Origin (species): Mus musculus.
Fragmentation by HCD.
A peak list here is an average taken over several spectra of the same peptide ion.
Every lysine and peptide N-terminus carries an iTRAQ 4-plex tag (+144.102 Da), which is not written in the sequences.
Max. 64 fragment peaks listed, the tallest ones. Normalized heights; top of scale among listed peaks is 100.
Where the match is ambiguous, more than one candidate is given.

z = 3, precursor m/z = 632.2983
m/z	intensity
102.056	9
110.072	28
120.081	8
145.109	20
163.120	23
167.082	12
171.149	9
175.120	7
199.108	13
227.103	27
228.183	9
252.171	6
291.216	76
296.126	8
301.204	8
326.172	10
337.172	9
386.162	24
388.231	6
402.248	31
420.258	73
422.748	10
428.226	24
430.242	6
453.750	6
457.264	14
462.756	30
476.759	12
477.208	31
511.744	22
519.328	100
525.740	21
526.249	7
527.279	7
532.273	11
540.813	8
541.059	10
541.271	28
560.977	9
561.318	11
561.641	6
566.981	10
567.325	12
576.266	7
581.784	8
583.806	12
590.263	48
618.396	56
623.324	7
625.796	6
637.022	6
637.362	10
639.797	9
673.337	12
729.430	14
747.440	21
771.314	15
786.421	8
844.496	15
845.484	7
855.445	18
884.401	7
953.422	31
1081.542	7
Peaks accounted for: 291.216 is y1; 420.258 is y2; 519.328 is y3; 618.396 is y4; 747.440 is y5; 844.496 is y6; 422.748 is y6++; 771.314 is b5; 386.162 is b5++; 884.401 is b6; 402.248 is y2-H2O; 729.430 is y5-H2O; 457.264 is b3-H3PO4; 673.337 is b5-H3PO4; 337.172 is b5-H3PO4++; 786.421 is b6-H3PO4; 953.422 is b7-H3PO4; 477.208 is b7-H3PO4++; 525.740 is b8-H3PO4++; 590.263 is b9-H3PO4++; 639.797 is b10-H3PO4++; 199.108 is PE-CO internal; 227.103 is PE internal; 326.172 is PEV internal; 102.056 is imm E; 145.109 is tag ion; 526.249 is b8-H3PO4++ M+1
Top hit: RSS(+79.97)SELS(+79.97)PEVVEK, probability 75%; else RS(+79.97)SSELS(+79.97)PEVVEK, probability 20%; else RSSS(+79.97)ELS(+79.97)PEVVEK, probability 5%
Source protein: Serine/arginine repetitive matrix protein 2 (Srrm2, Q8BTI8) | Protein positions: 1337-1349 | Organism: Mus musculus